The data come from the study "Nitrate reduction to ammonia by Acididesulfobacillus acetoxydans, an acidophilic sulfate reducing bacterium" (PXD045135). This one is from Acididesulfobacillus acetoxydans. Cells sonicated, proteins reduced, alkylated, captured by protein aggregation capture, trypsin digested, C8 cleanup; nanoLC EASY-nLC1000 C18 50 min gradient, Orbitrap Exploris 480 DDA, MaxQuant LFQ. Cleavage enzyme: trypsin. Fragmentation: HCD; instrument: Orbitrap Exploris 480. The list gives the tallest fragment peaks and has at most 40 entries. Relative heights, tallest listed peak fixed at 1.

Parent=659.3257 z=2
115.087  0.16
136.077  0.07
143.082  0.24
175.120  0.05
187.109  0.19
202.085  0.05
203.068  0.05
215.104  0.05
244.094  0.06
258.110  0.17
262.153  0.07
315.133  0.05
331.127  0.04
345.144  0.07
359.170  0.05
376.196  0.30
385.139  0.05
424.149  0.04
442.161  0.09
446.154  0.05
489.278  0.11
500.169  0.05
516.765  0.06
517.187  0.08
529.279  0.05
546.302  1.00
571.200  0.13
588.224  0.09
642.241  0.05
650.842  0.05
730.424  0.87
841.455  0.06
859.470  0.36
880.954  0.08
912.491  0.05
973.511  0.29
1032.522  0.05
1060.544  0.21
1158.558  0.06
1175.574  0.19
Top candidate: AADSNEALGINSR, 0.99
Modifications: none
Formula: C52H88N18O22
Monoisotopic mass: 1316.6321 Da
Precursor mass error: +3.6 ppm
Explained intensity: 85%
Taxon: Acididesulfobacillus acetoxydans
Peak identities: a2 (115.09) | b2 (143.08) | y1 (175.12) | internal SN (202.09) | internal DS (203.07) | internal NE (244.09) | b3 (258.11) | y2 (262.15) | internal NEA (315.13) | internal SNE (331.13) | b4 (345.14) | y3-NH3 (359.17) | y3 (376.20) | b5-NH3 (442.16) | internal DSNE (446.15) | y4 (489.28) | y5-NH3 (529.28) | y5 (546.30) | b6-NH3 (571.20) | b6 (588.22) | b7-NH3 (642.24) | y7 (730.42) | y8-H2O (841.46) | y8 (859.47) | y9 (973.51) | y10 (1060.54) | y11 (1175.57)